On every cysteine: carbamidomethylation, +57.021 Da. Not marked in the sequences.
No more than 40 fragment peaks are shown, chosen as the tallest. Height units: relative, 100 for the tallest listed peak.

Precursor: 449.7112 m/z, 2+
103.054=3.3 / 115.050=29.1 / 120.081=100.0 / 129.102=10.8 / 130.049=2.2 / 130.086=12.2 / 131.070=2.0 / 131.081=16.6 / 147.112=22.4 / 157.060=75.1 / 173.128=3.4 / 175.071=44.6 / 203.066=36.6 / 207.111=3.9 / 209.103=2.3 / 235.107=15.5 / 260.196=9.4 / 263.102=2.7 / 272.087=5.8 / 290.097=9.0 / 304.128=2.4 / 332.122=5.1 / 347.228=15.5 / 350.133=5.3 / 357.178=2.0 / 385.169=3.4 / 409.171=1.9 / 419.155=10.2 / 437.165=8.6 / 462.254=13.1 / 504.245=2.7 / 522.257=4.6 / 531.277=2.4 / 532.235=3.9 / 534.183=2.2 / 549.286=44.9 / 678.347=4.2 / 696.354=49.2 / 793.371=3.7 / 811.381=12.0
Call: SDFSDSIK (99%)
Formula: C38H59N9O16
Taxon: Homo sapiens
Neutral mass: 897.408 Da
Peak labels: {"y1": 147.11, "y2": 260.20, "y3": 347.23, "y4": 462.25, "y5": 549.29, "y6": 696.35, "y7": 811.38, "b2": 203.07, "b3": 350.13, "b4": 437.17, "y1-H2O": 129.10, "y1-NH3": 130.09, "y5-H2O": 531.28, "y6-H2O": 678.35, "y7-H2O": 793.37, "b3-H2O": 332.12, "b4-H2O": 419.16, "b5-H2O": 534.18, "a2": 175.07, "a4": 409.17, "internal FS-CO": 207.11, "internal FS": 235.11, "internal DF": 263.10, "internal SDS-H2O": 272.09, "internal SDS": 290.10, "imm F": 120.08}

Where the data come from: Source species: Homo sapiens. Conditions of this sample: material: cultured cells incubated with human plasma; treatment: human plasma and biotin (TurboID proximity labeling); extract: streptavidin pull-down of biotinylated proteins. Protease used: trypsin. MS/MS on Q Exactive, fragmentation by HCD.